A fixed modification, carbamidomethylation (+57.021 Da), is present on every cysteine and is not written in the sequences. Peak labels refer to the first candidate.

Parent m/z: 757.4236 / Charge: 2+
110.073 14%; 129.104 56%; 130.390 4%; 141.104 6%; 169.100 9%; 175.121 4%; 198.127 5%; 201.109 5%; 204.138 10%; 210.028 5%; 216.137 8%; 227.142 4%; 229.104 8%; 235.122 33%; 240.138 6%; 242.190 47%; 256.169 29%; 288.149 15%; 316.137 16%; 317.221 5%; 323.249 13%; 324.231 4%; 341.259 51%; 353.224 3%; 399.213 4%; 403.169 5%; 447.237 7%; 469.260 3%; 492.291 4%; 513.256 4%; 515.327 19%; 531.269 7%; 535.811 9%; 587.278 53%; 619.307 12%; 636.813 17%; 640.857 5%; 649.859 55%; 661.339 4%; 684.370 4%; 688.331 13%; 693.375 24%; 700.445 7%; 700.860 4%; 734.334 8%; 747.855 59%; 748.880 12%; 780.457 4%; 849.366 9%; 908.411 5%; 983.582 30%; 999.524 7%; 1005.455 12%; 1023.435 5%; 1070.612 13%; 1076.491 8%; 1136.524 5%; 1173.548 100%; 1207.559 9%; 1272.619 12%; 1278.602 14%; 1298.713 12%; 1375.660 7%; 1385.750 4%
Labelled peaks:
  129.104 y1-H2O+
  649.859 y12++
  983.582 y9+
  693.375 y13++
  515.327 y5+
  316.137 internal-SPM
  1070.612 y10+
  1298.713 y12+
  204.138 y2+
  535.811 y10++
  216.137 b2+
  999.524 b9+
  531.269 b5+
  700.445 y7+
  640.857 y12-H2O++
  403.169 internal-SPMS
  198.127 b2-H2O+
  317.221 y3+
  1385.750 y13+
  513.256 b5-H2O+
  684.370 b13++
  492.291 y9++
  469.260 internal-PWGK
Best hit: KSPMSPWGKPTLGK [99%]
Chemical formula: C69H112N18O18S
Monoisotopic mass: 1512.8123 Da
Precursor mass error: +13.5 ppm
Explained intensity: 33%
Bond coverage: 9 of 13
Stretches of unproven order: P3-M4, P6-W7, G8-K9, P10-T11
Probable co-eluting peptide: LKVPAGVDDGQQMR [z=2] - y1+ 175.121, b2+ 242.190, b3+ 341.259, y5+ 619.307, y6+ 734.334, y7+ 849.366, y9+ 1005.455, y10+ 1076.491, y11+ 1173.548, y12+ 1272.619

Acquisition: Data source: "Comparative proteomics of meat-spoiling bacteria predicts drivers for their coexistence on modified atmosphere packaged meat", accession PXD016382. Recorded for this sample: material: bacterial cells; medium: meat simulation medium; time: exponential growth phase. The digestion used trypsin. Mass spectrometer: Q Exactive HF-X. Fragmentation method: HCD.